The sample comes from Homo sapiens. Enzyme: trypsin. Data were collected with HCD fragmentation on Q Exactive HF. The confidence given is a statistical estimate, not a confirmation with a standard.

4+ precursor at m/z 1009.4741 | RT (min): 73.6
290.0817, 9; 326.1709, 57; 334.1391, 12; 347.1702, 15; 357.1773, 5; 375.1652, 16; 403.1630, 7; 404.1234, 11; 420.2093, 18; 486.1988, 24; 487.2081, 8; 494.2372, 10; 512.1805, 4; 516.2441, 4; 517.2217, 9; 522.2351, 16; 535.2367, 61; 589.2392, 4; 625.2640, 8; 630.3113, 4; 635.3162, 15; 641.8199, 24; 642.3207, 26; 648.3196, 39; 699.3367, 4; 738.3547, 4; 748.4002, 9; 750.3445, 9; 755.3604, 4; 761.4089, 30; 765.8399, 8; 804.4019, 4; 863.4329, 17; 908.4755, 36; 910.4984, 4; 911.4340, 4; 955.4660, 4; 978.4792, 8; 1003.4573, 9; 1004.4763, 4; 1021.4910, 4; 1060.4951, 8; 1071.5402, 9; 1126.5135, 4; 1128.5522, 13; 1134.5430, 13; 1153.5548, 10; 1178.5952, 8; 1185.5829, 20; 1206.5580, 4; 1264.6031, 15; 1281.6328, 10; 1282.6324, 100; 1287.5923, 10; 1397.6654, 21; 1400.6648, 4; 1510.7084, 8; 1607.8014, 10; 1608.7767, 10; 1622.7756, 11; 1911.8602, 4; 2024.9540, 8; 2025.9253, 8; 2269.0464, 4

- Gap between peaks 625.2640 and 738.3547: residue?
  Here the gap is 113.0907, a match for leucine or isoleucine (L/I) with its residue mass of 113.0841.

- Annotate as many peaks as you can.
  1282.6324 y12, 535.2367 y5, 326.1709 int(PLD), 648.3196 y6, 908.4755 y8, 761.4089 y7, 642.3207 y12++ M+1, 641.8199 y12++, 486.1988 int(C[Carbamidomethyl]PLD), 1397.6654 y13, 1185.5829 y11, 420.2093 y4, 522.2351 int(PGGYF), 375.1652 int(PGGY), 635.3162 int(PGGYFI), 1264.6031 y12-H2O, 1128.5522 y10, 334.1391 b3-H2O, 404.1234 int(NEC[Carbamidomethyl]), 1622.7756 b14, 1607.8014 y15, 290.0817 int(C[Carbamidomethyl]E), 517.2217 y5-H2O, 1071.5402 y9, 625.2640 b5, 2024.9540 b17, 403.1630 int(LC[Carbamidomethyl]E), 357.1773 int(ELN), 1004.4763 b9-H2O, 699.3367 y13++, 1911.8602 b16, 512.1805 b4, 755.3604 b13++, 804.4019 y15++, 738.3547 b6, 630.3113 y6-H2O

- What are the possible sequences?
  STYC[Carbamidomethyl]LLNGLTDRDLC[Carbamidomethyl]ELNEC[Carbamidomethyl]PLDPGGYFIIN[Deamidated]GSEK [0.99]

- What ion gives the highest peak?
  m/z 1282.6324 is due to y12, that is, the last 12 residues (PGGYFIINGSEK), charge 1+.

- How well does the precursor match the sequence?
  The calculated m/z equals 1009.4669; accordingly, the error equals +7.2 ppm.